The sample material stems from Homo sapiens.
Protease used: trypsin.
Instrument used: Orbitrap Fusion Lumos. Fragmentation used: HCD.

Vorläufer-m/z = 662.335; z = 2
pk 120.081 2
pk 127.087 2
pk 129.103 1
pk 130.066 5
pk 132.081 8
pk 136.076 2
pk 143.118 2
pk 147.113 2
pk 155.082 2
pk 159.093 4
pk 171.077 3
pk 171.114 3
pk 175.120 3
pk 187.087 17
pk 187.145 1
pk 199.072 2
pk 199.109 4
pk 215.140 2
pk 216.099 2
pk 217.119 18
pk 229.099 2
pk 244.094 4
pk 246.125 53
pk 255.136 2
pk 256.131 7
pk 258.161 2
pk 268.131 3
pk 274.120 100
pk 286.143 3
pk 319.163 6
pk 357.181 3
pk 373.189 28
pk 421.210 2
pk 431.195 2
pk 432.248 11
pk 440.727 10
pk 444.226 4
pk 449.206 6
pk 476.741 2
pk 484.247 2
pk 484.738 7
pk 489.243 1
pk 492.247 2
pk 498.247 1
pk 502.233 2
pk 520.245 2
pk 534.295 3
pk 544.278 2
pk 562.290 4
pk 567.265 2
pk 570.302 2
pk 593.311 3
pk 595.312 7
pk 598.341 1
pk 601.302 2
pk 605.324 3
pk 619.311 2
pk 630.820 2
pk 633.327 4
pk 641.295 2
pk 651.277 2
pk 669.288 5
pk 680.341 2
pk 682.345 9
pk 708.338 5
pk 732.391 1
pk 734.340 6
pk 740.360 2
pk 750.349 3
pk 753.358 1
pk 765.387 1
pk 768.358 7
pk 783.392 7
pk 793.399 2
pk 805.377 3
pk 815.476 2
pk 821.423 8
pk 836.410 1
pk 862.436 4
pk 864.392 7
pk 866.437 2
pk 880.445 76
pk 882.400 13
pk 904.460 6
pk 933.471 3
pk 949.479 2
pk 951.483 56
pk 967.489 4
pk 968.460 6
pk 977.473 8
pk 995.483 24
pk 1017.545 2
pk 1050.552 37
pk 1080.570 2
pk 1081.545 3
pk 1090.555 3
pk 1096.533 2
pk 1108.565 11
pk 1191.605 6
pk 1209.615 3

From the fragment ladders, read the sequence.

Neutral mass 1322.655 Da (precursor m/z 662.335, 2+).

y fragments, read from the C-terminus, starting with one water and one proton (19.018):
y1 147.113: +128.095 = K
y3 319.163: +172.050 = tentatively D + G, order unknown
y4 432.248: +113.085 = L/I
y5 595.312: +163.064 = Y
y6 682.345: +87.033 = S
y7 783.392: +101.047 = T
y8 880.445: +97.053 = P
y9 951.483: +71.038 = A
y10 1050.552: +99.069 = V
Final y -> MH+: 273.11 = tentatively C(+57.02) + L/I, or S + W, order unknown

From a start of one proton (1.007), the b ions read from the N-terminal end:
b2 274.120: +273.113 = tentatively C(+57.02) + L/I, or S + W, order unknown
b3 373.189: +99.069 = V
b4 444.226: +71.037 = A

From these steps alone: {273.113}VAPTSYL{172.050}K. L = Leu or Ile.

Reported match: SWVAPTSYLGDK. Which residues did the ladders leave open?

SW accounts for the 273.113 gap (calc. 273.111).
GD accounts for the 172.050 gap (calc. 172.048).
Calculated mass 1322.651 Da; observed 1322.655 Da.

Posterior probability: 99%
Assignments: y1-H2O at 129.103, immonium Y at 136.076, int(VA-CO) at 143.118, y1 at 147.113, immonium W at 159.093, int(VA) at 171.114, int(PT) at 199.109, a2 at 246.125, int(PTS-H2O) at 268.131, b2 at 274.120, int(PTS) at 286.143, y3 at 319.163, int(APTS) at 357.181, b3 at 373.189, int(SYLG) at 421.210, y4 at 432.248, y8++ at 440.727, b4 at 444.226, int(PTSY) at 449.206, int(PTSYL) at 562.290, y5 at 595.312, int(PTSYLG) at 619.311, y6 at 682.345, y7-H2O at 765.387, y7 at 783.392, y8-H2O at 862.436, y8 at 880.445, y9-H2O at 933.471, y9 at 951.483, y10 at 1050.552